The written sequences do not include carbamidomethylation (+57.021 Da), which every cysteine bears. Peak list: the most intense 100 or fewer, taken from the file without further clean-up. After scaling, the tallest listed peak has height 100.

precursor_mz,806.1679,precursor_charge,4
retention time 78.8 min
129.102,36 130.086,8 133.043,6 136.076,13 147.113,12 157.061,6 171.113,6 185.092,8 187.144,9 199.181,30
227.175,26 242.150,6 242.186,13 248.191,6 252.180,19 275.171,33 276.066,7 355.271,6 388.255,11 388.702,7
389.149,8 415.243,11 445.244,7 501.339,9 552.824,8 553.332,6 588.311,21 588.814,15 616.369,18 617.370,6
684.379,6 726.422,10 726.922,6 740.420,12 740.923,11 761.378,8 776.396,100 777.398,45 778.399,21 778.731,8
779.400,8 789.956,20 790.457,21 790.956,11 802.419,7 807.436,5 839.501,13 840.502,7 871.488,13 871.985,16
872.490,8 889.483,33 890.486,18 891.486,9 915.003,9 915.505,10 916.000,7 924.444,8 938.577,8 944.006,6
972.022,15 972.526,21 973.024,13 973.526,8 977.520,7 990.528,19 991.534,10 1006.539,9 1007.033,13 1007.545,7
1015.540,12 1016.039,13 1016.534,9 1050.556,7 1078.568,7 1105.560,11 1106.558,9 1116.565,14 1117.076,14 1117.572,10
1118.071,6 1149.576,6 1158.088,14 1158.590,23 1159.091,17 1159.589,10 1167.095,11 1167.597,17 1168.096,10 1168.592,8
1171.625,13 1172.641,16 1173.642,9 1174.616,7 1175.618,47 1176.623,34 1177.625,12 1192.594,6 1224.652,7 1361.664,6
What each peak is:
129.102 → y1-H2O
130.086 → y1-NH3
133.043 → immonium C(cam)
136.076 → immonium Y
147.113 → y1
171.113 → internal IG
199.181 → internal LL-CO
227.175 → internal LL
242.150 → internal LQ
242.186 → b2
275.171 → y3
276.066 → internal CD
355.271 → b3
388.255 → y4
388.702 → y7++
389.149 → internal ICD
445.244 → y8++
501.339 → y5
616.369 → y6
617.370 → y6 13C
740.420 → b14++
740.923 → b14++ 13C
776.396 → y7
777.398 → y7 13C
778.399 → y7 13C2
779.400 → y7 13C3
789.956 → b15++
790.457 → b15++ 13C
790.956 → b15++ 13C2
871.488 → b16++
871.985 → b16++ 13C
872.490 → b16++ 13C2
889.483 → y8
890.486 → y8 13C
891.486 → y8 13C2
915.003 → b17++
915.505 → b17++ 13C
916.000 → b17++ 13C2
972.022 → b19++
972.526 → y9-H2O
973.526 → y9-H2O 13C
990.528 → y9
991.534 → y9 13C
1006.539 → b20-H2O++
1007.033 → b20-NH3++
1015.540 → b20++
1016.039 → b20++ 13C
1016.534 → b20++ 13C2
1105.560 → y10
1106.558 → y10 13C
1116.565 → b22++
1117.076 → b22++ 13C
1117.572 → b22++ 13C2
1118.071 → b22++ 13C3
1158.088 → b23-H2O++
1158.590 → b23-NH3++
1159.091 → b23-NH3++ 13C
1159.589 → b23-NH3++ 13C2
1167.095 → b23++
1167.597 → b23++ 13C
1168.096 → b23++ 13C2
1168.592 → b23++ 13C3
1192.594 → y11
Peptide call: LKIGTYTGPLQHGIVYSGGSSDTICDLLGAK (0.99)
Modifications: only the fixed ones | Chemical formula: C142H229N37O46S | Calculated mass: 3220.6438 Da | Share of listed intensity explained: 70% | Bonds covered: 17 of 30 | From protein: Cytosolic purine 5'-nucleotidase (NT5C2, P49902) | Measured neutral mass: 3220.642 Da | Residues whose order the peaks leave open: L1-K2, G4-I14, G29-A30

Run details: Derived from Homo sapiens. Conditions of this sample: extract: whole proteome; method: triplex SILAC (light/medium/heavy), basic reversed-phase fractionation, Q Exactive; silac mix: light DMSO, medium lenalidomide 1 uM, heavy lenalidomide 10 uM; fraction: 02. Proteolytic enzyme: trypsin. The experiment used HCD for fragmentation.